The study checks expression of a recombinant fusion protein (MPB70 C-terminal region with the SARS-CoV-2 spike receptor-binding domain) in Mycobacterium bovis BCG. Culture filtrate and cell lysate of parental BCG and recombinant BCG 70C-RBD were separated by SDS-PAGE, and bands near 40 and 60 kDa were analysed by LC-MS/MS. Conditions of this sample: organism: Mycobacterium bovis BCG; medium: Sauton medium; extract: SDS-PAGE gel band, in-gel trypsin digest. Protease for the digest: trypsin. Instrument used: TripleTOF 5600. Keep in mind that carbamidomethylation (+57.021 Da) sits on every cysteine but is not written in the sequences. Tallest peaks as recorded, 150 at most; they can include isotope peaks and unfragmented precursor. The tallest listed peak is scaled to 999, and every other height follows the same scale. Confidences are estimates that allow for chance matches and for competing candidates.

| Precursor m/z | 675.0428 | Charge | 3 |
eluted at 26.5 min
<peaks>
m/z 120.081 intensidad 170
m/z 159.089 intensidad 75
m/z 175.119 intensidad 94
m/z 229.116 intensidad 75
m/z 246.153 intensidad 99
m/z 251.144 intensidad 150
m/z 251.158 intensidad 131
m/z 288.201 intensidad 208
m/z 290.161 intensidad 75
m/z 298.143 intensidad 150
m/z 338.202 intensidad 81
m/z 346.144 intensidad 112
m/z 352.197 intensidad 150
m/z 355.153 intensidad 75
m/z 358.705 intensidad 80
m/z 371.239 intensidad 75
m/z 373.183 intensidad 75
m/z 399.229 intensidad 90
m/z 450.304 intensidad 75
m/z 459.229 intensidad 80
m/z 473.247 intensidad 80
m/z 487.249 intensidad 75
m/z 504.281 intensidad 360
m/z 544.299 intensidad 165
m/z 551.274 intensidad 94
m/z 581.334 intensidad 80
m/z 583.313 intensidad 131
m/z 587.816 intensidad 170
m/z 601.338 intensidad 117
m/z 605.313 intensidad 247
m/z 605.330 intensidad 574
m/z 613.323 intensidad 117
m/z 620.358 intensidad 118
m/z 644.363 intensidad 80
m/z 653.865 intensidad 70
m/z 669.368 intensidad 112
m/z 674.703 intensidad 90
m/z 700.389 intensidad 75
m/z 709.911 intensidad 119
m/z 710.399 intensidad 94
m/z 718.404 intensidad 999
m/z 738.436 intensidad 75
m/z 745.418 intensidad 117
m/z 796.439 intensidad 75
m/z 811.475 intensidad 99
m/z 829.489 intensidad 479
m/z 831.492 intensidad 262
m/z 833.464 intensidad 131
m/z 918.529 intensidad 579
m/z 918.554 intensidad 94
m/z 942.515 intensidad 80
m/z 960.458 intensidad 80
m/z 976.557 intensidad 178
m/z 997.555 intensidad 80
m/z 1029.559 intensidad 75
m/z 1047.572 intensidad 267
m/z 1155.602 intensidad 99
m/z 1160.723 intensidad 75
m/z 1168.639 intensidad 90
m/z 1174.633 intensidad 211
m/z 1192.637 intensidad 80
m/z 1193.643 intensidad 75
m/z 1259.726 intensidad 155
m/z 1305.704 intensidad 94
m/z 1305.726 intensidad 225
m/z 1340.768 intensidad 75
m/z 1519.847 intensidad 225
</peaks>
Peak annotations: 175.119 y1, 288.201 y2, 504.281 y4, 605.330 y5, 718.404 y6, 831.492 y7, 918.529 y8, 1047.572 y9, 251.144 b2, 352.197 b3, 358.705 b7++, 829.489 b8, 976.557 b9, 1192.637 b11, 1305.726 b12, 709.911 b13++, 1519.847 b14, 399.229 y3-H2O, 487.249 y4-NH3, 700.389 y6-H2O, 1029.559 y9-H2O, 601.338 b6-H2O, 811.475 b8-H2O, 544.299 b10-H2O++, 1174.633 b11-H2O, 587.816 b11-H2O++, 644.363 b12-H2O++, 669.368 precursor-NH3+++, 120.081 imm(F), 1193.643 b11 iso1
Ranking:
1. LHTPIGPLFESLITSELR (99%)
Modified residues: none
Molecular formula: C93H151N23O27
Theoretical neutral mass: 2022.1150 Da
Mass error: -4.2 ppm
Explained intensity: 64%
Bonds covered: 12 of 17
Neutral mass: 2022.107 Da